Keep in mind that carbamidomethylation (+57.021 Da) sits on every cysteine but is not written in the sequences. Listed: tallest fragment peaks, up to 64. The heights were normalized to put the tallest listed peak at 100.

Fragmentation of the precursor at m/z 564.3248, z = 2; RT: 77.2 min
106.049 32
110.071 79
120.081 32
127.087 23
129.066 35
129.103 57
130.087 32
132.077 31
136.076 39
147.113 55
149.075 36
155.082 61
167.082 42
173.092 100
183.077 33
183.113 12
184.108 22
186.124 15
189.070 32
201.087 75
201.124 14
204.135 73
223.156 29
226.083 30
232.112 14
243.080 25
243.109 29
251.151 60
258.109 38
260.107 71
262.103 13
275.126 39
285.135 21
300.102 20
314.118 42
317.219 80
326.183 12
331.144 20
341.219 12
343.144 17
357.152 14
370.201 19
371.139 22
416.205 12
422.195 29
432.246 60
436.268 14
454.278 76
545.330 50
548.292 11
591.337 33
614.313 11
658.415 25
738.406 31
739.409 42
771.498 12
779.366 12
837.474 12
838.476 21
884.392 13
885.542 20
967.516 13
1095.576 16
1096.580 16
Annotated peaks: y1-H2O 129.103; y1-NH3 130.087; y1 147.113; b2-NH3 226.083; b2 243.109; y3 317.219; b3 357.152; y4 432.246; y5 545.330; y6 658.415; y7 771.498; y8 885.542
Assignment: NQNLILN(+0.98)GIK
Certainty: 0.98
Modified residues: deamidation on N7 | Explained intensity: 22% | Cleavages seen: 7 of 9 | Protein's organism: Fusobacterium nucleatum | Observed mass: 1126.635 Da | Order not fixed by the main ion series: N1-Q2, G8-I9

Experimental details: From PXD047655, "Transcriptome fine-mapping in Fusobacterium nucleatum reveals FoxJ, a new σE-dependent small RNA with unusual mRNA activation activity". The sample is from Fusobacterium nucleatum subsp. nucleatum ATCC 23726. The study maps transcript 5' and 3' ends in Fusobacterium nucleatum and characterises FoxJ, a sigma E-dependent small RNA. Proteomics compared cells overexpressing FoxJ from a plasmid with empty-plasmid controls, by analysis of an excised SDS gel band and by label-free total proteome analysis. For digestion, trypsin was used. Which instrument and fragmentation? Orbitrap Fusion and HCD.